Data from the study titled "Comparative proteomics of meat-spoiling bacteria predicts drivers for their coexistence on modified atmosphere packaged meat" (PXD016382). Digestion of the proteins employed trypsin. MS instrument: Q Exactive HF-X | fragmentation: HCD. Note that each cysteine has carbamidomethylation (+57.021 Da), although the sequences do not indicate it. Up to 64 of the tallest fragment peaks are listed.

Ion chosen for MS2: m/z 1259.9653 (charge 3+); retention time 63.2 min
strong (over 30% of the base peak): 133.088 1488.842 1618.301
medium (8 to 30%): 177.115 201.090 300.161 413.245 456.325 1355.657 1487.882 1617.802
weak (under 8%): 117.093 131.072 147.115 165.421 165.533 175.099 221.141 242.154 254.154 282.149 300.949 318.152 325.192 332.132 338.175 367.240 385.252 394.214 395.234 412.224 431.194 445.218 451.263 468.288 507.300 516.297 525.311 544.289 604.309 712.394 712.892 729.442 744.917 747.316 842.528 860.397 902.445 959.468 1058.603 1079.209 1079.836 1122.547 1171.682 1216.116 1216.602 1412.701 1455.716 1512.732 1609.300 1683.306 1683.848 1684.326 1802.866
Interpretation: EAVLMPLNSIPEQLDQLNKEETYYVICHSGMR
Probability correct: 90%
Modifications: only the fixed ones
Chemical formula: C164H261N43O53S3
Precursor mass error: +14.0 ppm
Bonds covered: 11 of 31
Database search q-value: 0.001
Taxon: Carnobacterium divergens
Residues whose order the peaks leave open: E1-A2, P6-L7, S9-I10, P11-Y23, C27-R32
Peaks accounted for: 747.316 (y6+); 860.397 (y7+); 959.468 (y8+); 1122.547 (y9+); 1355.657 (y22++); 1455.716 (y24++); 1512.732 (y25++); 1617.802 (y27++); 1683.306 (y28++); 201.090 (b2+); 300.161 (b3+); 413.245 (b4+); 544.289 (b5+); 1609.300 (y27-NH3++); 282.149 (b3-H2O+); 395.234 (b4-H2O+); 385.252 (a4+); 325.192 (internal-PLN); 412.224 (internal-PLNS); 525.311 (internal-PLNSI); 1618.301 (y27++ isotope)